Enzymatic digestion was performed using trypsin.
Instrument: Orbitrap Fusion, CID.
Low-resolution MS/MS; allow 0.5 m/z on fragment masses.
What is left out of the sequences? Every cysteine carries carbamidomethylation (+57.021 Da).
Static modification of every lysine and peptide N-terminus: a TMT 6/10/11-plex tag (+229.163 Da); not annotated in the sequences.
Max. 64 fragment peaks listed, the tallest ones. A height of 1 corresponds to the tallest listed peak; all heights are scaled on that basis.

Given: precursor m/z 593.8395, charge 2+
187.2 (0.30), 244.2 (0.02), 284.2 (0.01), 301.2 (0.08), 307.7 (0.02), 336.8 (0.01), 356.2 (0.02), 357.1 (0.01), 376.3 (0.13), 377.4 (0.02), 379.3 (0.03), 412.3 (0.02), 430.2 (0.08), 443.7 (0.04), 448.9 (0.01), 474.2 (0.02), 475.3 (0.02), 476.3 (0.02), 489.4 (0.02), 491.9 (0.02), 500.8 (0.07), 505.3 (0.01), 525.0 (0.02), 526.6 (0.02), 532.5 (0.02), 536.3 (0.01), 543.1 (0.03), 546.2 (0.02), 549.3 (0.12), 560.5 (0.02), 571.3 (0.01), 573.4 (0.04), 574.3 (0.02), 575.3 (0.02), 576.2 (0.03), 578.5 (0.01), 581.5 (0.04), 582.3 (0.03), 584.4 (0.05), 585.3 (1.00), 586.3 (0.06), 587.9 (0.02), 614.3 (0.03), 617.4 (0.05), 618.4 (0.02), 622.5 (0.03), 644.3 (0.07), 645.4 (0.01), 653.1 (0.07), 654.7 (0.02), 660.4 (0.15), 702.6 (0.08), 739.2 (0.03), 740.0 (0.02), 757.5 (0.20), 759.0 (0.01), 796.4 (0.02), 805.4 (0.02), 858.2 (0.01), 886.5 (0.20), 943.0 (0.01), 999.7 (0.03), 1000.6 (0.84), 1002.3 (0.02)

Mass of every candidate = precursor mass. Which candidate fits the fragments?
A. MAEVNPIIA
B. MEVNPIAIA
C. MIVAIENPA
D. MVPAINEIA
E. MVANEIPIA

The answer is C. Series b and y, matched ions: 1 for A, 0 for B, 11 for C, 0 for D and 1 for E.

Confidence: almost certain
Fragment annotation:
y2: 187.2
y3: 301.2
y4: 430.2
y6: 614.3
b3: 573.4
b4: 644.3
b5: 757.5
b6: 886.5
b7: 1000.6
y4-H2O: 412.3
precursor-H2O++: 585.3
b3 13C: 574.3
b4 13C: 645.4